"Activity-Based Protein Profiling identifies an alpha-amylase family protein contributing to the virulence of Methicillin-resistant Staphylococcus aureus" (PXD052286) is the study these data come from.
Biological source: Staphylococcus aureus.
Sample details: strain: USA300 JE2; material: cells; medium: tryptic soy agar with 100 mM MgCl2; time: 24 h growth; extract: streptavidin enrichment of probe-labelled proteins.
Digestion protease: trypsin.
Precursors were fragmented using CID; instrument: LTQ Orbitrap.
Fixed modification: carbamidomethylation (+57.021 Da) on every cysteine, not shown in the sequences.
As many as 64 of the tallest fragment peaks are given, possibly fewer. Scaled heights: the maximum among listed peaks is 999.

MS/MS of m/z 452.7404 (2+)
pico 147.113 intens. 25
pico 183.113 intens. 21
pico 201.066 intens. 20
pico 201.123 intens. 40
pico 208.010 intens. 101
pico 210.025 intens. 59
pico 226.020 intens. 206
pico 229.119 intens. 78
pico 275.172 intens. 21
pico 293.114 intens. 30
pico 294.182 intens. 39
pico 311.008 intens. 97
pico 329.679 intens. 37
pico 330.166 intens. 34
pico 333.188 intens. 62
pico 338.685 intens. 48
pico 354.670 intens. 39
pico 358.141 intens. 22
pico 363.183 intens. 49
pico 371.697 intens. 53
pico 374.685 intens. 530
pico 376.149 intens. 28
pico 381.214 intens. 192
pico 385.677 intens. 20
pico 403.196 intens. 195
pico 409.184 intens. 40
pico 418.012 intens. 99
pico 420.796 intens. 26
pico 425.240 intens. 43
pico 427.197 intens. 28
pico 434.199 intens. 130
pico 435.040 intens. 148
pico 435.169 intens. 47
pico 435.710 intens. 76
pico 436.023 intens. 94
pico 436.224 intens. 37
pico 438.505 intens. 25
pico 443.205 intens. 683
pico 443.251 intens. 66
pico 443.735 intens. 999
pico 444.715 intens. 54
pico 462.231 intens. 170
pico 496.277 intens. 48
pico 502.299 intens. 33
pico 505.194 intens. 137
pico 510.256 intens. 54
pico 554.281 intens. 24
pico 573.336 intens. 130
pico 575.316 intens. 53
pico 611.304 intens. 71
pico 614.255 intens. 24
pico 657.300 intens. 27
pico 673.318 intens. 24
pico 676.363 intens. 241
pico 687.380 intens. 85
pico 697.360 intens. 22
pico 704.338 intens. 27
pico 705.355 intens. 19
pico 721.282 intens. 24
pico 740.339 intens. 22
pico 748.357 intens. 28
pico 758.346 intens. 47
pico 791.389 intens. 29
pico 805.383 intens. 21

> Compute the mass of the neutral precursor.
The expression (m/z − 1.00728) × 2 evaluates to 903.466 Da.

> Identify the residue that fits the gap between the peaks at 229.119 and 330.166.
Between the peaks lies a gap of 101.047, matching threonine (T), for which the residue mass is 101.048.

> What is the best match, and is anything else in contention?
LDTLESAR [99%]

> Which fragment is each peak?
333.19 y3; 462.23 y4; 575.32 y5; 676.36 y6; 338.69 y6 2+; 791.39 y7; 229.12 b2; 330.17 b3; 443.25 b4; 329.68 y6-H2O 2+; 425.24 b4-H2O; 554.28 b5-H2O; 201.12 a2; 443.74 parent-H2O 2+

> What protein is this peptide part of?
Carboxylic ester hydrolase (pnbA, A0A8G2I3J0), residues 220 to 227 (other genes whose proteins hold it: 7).